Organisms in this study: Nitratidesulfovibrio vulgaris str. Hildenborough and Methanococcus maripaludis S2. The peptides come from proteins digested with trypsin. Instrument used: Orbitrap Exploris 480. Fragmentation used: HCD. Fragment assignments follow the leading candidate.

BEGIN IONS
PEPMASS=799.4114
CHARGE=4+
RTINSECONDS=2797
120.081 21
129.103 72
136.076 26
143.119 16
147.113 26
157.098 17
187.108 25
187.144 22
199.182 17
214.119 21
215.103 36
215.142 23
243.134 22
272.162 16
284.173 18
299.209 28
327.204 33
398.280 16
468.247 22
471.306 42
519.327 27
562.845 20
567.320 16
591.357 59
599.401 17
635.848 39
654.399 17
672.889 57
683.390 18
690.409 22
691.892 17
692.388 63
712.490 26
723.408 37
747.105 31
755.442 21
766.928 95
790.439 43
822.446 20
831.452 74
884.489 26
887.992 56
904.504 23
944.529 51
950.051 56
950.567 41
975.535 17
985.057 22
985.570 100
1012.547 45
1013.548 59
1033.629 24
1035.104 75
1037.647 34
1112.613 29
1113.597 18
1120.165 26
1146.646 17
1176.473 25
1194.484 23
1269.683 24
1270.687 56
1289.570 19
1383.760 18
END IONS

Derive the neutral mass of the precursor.
With 1.00728 as the proton mass, (m/z − 1.00728) × 4 = 3193.616 Da.

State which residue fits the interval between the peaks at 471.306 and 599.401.
Gap 128.095: lysine (K), residue mass 128.095.

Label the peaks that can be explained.
  120.081 imm(F)
  129.103 y1-H2O+
  136.076 imm(Y)
  147.113 y1+
  471.306 y4+
  519.327 y9++
  562.845 y10++
  591.357 y11++
  599.401 y5+
  672.889 y12++
  712.490 y6+
  723.408 y13++
  766.928 y14++
  822.446 y15-H2O++
  831.452 y15++
  887.992 y16++
  944.529 y17++
  1037.647 y9+
  1176.473 b11-H2O+
  1194.484 b11+
  1289.570 b12-H2O+

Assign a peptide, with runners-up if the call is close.
AADTDFDEIDTIIIESTYGSPLDIKPARK - 0.99